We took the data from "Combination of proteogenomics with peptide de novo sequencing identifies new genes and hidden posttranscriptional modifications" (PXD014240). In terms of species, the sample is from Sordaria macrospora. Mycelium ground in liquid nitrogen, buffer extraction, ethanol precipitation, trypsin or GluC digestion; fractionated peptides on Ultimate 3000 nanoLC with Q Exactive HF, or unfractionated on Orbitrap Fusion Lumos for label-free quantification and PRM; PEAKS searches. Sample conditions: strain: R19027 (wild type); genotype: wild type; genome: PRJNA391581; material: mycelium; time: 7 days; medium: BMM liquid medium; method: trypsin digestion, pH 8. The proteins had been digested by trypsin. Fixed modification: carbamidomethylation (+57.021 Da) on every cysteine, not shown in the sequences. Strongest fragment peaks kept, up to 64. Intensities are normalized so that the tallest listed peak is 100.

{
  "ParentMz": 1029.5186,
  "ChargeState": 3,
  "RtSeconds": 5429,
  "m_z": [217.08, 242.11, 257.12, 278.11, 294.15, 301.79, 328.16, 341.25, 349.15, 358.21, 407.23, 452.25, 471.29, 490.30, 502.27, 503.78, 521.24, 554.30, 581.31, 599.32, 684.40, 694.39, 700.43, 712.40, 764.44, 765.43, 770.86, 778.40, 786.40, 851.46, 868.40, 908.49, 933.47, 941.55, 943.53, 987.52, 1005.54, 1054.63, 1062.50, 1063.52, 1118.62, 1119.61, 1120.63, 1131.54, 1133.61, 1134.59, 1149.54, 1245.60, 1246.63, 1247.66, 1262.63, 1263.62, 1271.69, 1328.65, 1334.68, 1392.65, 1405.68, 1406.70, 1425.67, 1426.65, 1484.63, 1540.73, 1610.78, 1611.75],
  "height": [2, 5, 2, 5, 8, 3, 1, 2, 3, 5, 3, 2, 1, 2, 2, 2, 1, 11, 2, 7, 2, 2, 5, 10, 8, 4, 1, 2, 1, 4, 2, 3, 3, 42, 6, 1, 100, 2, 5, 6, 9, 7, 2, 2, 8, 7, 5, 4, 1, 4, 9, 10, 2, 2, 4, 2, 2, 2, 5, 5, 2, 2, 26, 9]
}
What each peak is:
1005.54,y9
941.55,y9-CH4SO
1610.78,b14
554.30,y4
1263.62,b11 13C
1118.62,y10
1262.63,b11
294.15,y2
764.44,y6
599.32,int PGSPIF
278.11,int YN
1149.54,b10
242.11,int PGS
1062.50,b9
1425.67,b12
358.21,int PIF
1334.68,y12
1245.60,b11-NH3
1247.66,y11
851.46,y7
933.47,b8
349.15,int YNA
908.49,y8
407.23,y3
341.25,b3
452.25,int PGSPI
1054.63,y10-CH4SO
217.08,int SE
1131.54,b10-H2O
868.40,b16-NH3(2+)
257.12,int NAA
987.52,y9-H2O
786.40,b7
Hits:
1. KVLSEDNFESLYNAAASEIPGSPIFIM[Oxidation]K (99%)
Calculated mass: 3085.5318 Da
Precursor error: +0.7 ppm
Backbone bonds with an ion: 18 of 27
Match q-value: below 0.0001
Source protein: Biotin carboxylase (SMACR_09567, A0A8S8ZG96)
Taxon: Sordaria macrospora